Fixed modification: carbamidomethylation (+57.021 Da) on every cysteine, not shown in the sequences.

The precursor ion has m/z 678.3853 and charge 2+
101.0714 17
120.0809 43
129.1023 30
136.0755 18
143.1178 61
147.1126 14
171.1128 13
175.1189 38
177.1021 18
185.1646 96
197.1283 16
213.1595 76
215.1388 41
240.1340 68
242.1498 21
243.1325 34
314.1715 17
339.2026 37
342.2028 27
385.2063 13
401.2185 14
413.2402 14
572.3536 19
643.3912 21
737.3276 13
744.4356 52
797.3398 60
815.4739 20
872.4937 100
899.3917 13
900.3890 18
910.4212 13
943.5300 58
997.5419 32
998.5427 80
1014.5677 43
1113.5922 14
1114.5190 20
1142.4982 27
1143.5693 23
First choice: VLEAAGATAAQVVR [99%]
Precursor error: -0.6 ppm
Share of listed intensity explained: 53%
Bond coverage: 9 of 13
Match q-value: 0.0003
Observed mass: 1354.756 Da
Order taken from the database: V1-L2, A10-V13
Marked peaks:
* 175.1189 = y1 +R
* 572.3536 = y5
* 643.3912 = y6 +A
* 744.4356 = y7 +T
* 815.4739 = y8 +A
* 872.4937 = y9 +G
* 943.5300 = y10 +A
* 1014.5677 = y11 +A
* 213.1595 = b2 +VL
* 342.2028 = b3 +E
* 413.2402 = b4 +A
* 997.5419 = y11-NH3
* 185.1646 = a2
* 215.1388 = int. LE-CO
* 243.1325 = int. LE
* 314.1715 = int. LEA
* 385.2063 = int. LEAA
* 101.0714 = imm. Q

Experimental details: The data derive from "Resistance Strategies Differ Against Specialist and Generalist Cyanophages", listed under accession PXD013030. Sample conditions: organism: Synechococcus; treatment: cyanophage infection. Cleaved with trypsin. The fragmentation method was HCD, and the measurements were made on Q Exactive.